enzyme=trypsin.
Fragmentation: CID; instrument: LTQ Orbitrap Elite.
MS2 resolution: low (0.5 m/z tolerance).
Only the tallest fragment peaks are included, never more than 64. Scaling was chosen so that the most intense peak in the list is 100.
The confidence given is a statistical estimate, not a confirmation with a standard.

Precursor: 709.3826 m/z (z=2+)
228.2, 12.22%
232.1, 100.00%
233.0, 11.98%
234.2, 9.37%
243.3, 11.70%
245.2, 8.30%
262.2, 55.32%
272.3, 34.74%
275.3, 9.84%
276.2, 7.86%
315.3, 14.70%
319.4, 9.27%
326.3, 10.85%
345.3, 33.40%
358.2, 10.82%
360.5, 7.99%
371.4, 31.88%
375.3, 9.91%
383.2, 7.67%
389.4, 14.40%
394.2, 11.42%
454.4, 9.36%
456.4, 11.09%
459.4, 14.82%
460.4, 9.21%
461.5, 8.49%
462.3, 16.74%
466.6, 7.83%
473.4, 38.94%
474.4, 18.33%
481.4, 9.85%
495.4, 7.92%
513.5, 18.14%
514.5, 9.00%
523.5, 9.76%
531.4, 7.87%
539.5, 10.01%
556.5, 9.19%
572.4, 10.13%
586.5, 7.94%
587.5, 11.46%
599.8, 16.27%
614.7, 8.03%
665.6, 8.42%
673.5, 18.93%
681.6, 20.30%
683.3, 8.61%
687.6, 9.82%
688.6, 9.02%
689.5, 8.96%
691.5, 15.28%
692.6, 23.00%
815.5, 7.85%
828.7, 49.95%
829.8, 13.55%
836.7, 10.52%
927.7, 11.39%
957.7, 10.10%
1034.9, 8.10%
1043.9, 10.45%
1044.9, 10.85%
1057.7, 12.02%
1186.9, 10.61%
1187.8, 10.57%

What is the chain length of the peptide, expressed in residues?
Length: 12 residues.

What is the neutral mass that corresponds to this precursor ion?
Mass (neutral) 1416.751 Da, computed as (m/z − 1.00728) × 2.

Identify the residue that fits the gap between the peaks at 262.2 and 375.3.
The peaks are 113.1 apart, matching leucine or isoleucine (L/I) with residue mass 113.1.

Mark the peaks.
232.1 = y2, 345.3 = y3, 473.4 = y4, 586.5 = y5, 828.7 = y7, 262.2 = b2, 375.3 = b3, 462.3 = b4, 245.2 = b2-NH3, 358.2 = b3-NH3, 572.4 = b5-H2O, 815.5 = b7-NH3, 829.8 = y7 iso1

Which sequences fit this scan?
FNLSQNQLQIGR
Certainty: 99%
Next best: n/a

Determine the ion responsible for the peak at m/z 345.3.
The ion y3 gives the peak at m/z 345.3; it corresponds to the last 3 residues (IGR), charge 1+.

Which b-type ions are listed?
b2, b3 and b4.

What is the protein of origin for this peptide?
Actin-like 11 (Actl11, Q9D5V1), residues 136 to 147.

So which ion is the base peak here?
The peak at m/z 232.1 is assigned to y2, which represents the last 2 residues (GR), charge 1+.